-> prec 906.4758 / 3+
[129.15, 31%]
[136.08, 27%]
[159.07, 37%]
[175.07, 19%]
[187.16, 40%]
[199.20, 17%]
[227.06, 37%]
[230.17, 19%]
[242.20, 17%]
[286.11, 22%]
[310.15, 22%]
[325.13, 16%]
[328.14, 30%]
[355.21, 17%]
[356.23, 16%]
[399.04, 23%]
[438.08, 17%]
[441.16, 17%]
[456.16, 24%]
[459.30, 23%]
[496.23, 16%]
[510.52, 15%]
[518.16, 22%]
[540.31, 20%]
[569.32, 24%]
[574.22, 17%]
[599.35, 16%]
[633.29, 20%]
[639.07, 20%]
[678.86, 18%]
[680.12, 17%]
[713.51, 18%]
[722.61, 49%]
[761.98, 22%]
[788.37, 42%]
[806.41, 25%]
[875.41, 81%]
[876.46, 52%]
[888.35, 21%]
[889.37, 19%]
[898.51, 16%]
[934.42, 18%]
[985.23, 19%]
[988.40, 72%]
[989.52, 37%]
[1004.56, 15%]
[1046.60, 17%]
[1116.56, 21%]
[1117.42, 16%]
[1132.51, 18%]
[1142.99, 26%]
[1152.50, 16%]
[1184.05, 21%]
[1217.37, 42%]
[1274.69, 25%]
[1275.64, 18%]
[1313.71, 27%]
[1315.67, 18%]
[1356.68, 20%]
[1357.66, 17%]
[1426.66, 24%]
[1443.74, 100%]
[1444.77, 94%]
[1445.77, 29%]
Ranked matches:
- SVVSYAQALQNIPETQLSTLDNGLR 99%
Calculated monoisotopic mass: 2716.4032 Da; Precursor error: +0.9 ppm; Intensity explained: 52%; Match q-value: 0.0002; Observed mass: 2716.406 Da
Peak annotations:
ion	m/z
y1	175.07
y4	459.30
y4++	230.17
y5	574.22
y7	788.37
y8	875.41
y9	988.40
y10	1116.56
y13	1443.74
y13++	722.61
y24++	1315.67
b2	187.16
b3	286.11
b8	806.41
b12	1274.69
y4-H2O	441.16
y13-H2O++	713.51
b4-H2O	355.21
a2	159.07
Y immonium	136.08
y8 M+1	876.46
y9 M+1	989.52
y10 M+1	1117.42
b12 M+1	1275.64
y13 M+1	1444.77

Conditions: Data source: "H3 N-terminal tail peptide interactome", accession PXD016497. The sample comes from Xenopus laevis. Sample details: material: egg extract; extract: biotinylated H3.3 N-terminal tail peptide pull-down, streptavidin beads. For digestion, trypsin was used. Instrument: Orbitrap Fusion; fragmentation: HCD. Fragment m/z values are accurate only to about 0.5.